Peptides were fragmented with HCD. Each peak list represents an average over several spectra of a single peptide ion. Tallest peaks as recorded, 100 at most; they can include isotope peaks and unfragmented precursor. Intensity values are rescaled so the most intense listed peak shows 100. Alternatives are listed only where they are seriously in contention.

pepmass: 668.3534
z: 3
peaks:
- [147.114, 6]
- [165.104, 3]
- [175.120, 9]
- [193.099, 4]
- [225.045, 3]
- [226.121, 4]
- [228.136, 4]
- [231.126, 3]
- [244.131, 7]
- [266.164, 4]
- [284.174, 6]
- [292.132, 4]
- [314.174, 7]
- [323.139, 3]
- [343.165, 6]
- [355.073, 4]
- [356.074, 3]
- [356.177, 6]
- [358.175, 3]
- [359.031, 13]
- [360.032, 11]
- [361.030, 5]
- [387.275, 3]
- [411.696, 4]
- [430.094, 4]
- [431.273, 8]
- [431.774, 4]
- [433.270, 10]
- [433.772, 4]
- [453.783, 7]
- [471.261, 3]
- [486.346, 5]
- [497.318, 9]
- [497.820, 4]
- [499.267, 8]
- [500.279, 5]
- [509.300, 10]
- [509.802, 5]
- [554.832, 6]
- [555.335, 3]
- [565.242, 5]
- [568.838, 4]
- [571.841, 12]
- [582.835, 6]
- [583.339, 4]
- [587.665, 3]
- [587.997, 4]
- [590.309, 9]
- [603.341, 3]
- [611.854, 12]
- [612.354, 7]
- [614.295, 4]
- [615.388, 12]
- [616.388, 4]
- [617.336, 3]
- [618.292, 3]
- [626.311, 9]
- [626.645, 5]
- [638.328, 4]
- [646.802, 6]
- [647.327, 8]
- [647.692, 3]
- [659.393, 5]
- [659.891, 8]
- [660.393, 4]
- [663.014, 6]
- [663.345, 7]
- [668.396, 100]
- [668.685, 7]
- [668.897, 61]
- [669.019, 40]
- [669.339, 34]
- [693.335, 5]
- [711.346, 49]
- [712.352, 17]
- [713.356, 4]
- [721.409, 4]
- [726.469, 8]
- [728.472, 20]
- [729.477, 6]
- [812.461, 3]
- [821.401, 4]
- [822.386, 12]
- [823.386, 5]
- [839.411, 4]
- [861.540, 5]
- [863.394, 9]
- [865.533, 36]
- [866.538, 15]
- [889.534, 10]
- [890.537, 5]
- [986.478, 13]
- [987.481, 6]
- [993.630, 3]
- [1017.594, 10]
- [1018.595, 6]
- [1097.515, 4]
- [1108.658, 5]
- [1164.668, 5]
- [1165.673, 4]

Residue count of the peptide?
Residue count: 17.

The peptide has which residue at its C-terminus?
The residue is lysine (K).

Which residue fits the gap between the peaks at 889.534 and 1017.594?
Difference 128.060, in line with glutamine (Q) (residue mass 128.059).

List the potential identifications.
RKLASLGYQFQPDSQHK
Match probability: 99%

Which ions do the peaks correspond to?
147.114 [y1], 284.174 [y2], 499.267 [y4], 614.295 [y5], 711.346 [y6], 356.177 [y6 2+], 839.411 [y7], 986.478 [y8], 726.469 [b7], 889.534 [b8], 1017.594 [b9], 509.300 [b9 2+], 1164.668 [b10], 582.835 [b10 2+], 266.164 [y2-H2O], 693.335 [y6-H2O], 821.401 [y7-H2O], 822.386 [y7-NH3], 411.696 [y7-NH3 2+], 1097.515 [y9-NH3], 861.540 [a8], 565.242 [internal PDSQH], 509.802 [b9 2+ M+1], 583.339 [b10 2+ M+1], 712.352 [y6 M+1], 713.356 [y6 M+2], 823.386 [y7-NH3 M+1], 890.537 [b8 M+1], 987.481 [y8 M+1], 1018.595 [b9 M+1], 1165.673 [b10 M+1]